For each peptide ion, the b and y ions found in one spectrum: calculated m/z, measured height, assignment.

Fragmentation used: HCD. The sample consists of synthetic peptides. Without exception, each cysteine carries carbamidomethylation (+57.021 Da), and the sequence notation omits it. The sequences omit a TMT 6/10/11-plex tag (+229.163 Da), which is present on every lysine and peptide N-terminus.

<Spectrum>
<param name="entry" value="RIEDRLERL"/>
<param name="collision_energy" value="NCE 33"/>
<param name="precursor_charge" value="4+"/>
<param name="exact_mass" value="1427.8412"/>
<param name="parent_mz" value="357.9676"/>
<moz>571.330 530.330 522.296 465.754 433.256 417.246 401.233 386.271 381.222 372.216 343.719 338.208 314.703 300.514 288.203 193.639 132.102</moz>
<y>7.7 23.1 19.2 69.2 7.7 65.4 57.7 3.8 53.9 100.0 65.4 3.8 38.5 26.9 23.1 26.9 3.8</y>
<annotation>"b7²⁺" "y4" "y8²⁺" "y7²⁺" "b8³⁺" "y3" "y6²⁺" "b1" "b7³⁺" "b4²⁺" "y5²⁺" "b6³⁺" "b3²⁺" "b5³⁺" "y2" "b1²⁺" "y1"</annotation>
</Spectrum>

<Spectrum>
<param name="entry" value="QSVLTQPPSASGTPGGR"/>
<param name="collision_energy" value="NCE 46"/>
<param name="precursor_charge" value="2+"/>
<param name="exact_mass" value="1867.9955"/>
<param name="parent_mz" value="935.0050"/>
<moz>1325.681 1212.597 1111.549 983.490 886.438 789.385 758.461 702.353 657.413 631.316 544.329 487.262 445.261 386.215 358.229 289.162 232.140 175.119</moz>
<y>1.0 2.0 1.0 14.0 5.0 4.0 10.0 4.0 30.0 14.0 54.0 4.0 100.0 39.0 75.0 2.0 4.0 21.0</y>
<annotation>"y14" "y13" "y12" "y11" "y10" "y9" "b5" "y8" "b4" "y7" "b3" "y5" "b2" "y4" "b1" "y3" "y2" "y1"</annotation>
</Spectrum>

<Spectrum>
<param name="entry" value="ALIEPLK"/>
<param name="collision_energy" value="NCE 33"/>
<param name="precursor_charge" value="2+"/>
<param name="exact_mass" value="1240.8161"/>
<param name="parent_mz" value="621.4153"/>
<moz>941.623 866.555 828.539 753.471 715.455 656.418 586.413 527.375 489.360 414.291 376.276 301.207</moz>
<y>11.0 5.0 17.0 2.0 28.0 67.0 100.0 46.0 4.0 64.0 36.0 56.0</y>
<annotation>"y6" "b6" "y5" "b5" "y4" "b4" "y3" "b3" "y2" "b2" "y1" "b1"</annotation>
</Spectrum>

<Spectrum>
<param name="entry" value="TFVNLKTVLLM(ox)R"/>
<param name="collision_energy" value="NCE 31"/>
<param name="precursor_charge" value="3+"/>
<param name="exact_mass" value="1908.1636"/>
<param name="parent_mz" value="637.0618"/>
<moz>794.516 737.974 681.431 581.373 175.119</moz>
<y>100.0 100.0 100.0 50.0 50.0</y>
<annotation>"b10²⁺" "b9²⁺" "b8²⁺" "b6²⁺" "y1"</annotation>
</Spectrum>

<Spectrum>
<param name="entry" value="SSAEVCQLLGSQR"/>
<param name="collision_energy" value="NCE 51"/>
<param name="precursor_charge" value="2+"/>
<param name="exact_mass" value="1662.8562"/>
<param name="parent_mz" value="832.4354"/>
<moz>991.472 863.413 801.458 703.382 673.399 604.314 560.315 475.271 404.234 390.210 317.202 303.178 175.119</moz>
<y>2.0 6.0 1.0 24.0 1.0 100.0 4.0 35.0 29.0 2.0 24.0 3.0 30.0</y>
<annotation>"b7" "b6" "y7" "b5" "y6" "b4" "y5" "b3" "b2" "y3" "b1" "y2" "y1"</annotation>
</Spectrum>

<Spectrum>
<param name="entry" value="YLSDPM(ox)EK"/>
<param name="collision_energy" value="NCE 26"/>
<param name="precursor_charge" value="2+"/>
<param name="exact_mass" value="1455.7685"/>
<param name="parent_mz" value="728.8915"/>
<moz>1081.507 1064.550 952.465 951.465 864.433 749.406 708.377 593.350 506.318 505.318 393.234 376.276</moz>
<y>3.0 6.0 3.0 6.0 3.0 74.0 100.0 5.0 10.0 3.0 12.0 9.0</y>
<annotation>"b7" "y7" "b6" "y6" "y5" "y4" "b4" "b3" "b2" "y2" "b1" "y1"</annotation>
</Spectrum>

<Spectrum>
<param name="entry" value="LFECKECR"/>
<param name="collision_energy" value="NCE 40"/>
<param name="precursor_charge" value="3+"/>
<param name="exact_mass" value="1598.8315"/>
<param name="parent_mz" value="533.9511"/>
<moz>1257.592 821.450 779.396 633.352 629.299 619.365 568.831 555.765 491.244 490.323 464.192 411.229 343.254 335.150 175.119</moz>
<y>8.0 3.0 13.0 41.0 43.0 80.0 40.0 5.0 23.0 40.0 8.0 5.0 50.0 100.0 77.0</y>
<annotation>"y7" "y4" "b4" "b6²⁺" "y7²⁺" "b3" "b5²⁺" "y6²⁺" "y5²⁺" "b2" "y3" "y4²⁺" "b1" "y2" "y1"</annotation>
</Spectrum>

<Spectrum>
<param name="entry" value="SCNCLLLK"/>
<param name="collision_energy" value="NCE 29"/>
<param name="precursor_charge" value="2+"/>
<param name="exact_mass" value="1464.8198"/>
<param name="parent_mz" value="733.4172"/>
<moz>1149.632 1090.559 989.602 977.475 875.559 864.391 751.306 715.528 602.444 591.276 489.360 477.233 376.276 317.202</moz>
<y>26.0 74.0 13.0 72.0 9.0 42.0 26.0 13.0 36.0 23.0 55.0 9.0 100.0 23.0</y>
<annotation>"y7" "b7" "y6" "b6" "y5" "b5" "b4" "y4" "y3" "b3" "y2" "b2" "y1" "b1"</annotation>
</Spectrum>

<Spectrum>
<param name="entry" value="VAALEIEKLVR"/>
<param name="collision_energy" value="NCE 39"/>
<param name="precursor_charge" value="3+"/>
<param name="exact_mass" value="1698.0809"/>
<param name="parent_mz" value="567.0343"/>
<moz>1370.857 1299.820 1228.783 1115.699 986.656 955.566 873.572 826.524 762.992 744.529 713.440 685.932 656.916 650.414 614.895 584.397 558.353 493.832 471.313 437.290 400.276 387.271 372.768 329.239 274.187 175.119</moz>
<y>1.0 1.0 2.0 4.0 4.0 5.0 3.0 5.0 24.0 3.0 62.0 39.0 40.0 11.0 7.0 27.0 5.0 56.0 38.0 3.0 20.0 6.0 45.0 38.0 7.0 100.0</y>
<annotation>"y10" "y9" "y8" "y7" "y6" "b7" "y5" "b6" "b10²⁺" "y4" "b5" "y10²⁺" "b8²⁺" "y9²⁺" "y8²⁺" "b4" "y7²⁺" "y6²⁺" "b3" "y5²⁺" "b2" "y3" "y4²⁺" "b1" "y2" "y1"</annotation>
</Spectrum>

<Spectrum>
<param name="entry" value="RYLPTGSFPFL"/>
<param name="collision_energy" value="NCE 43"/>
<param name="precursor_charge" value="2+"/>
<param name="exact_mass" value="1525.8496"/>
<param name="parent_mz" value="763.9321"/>
<moz>1151.641 1004.573 917.541 860.519 662.419 624.851 576.324 549.335 523.292 502.790 459.274 430.763 386.271 376.223 279.170 132.102</moz>
<y>20.0 53.0 18.0 7.0 27.0 7.0 25.0 19.0 5.0 100.0 51.0 16.0 53.0 52.0 100.0 6.0</y>
<annotation>"b8" "b7" "b6" "b5" "b3" "b9²⁺" "b8²⁺" "b2" "y4" "b7²⁺" "b6²⁺" "b5²⁺" "b1" "y3" "y2" "y1"</annotation>
</Spectrum>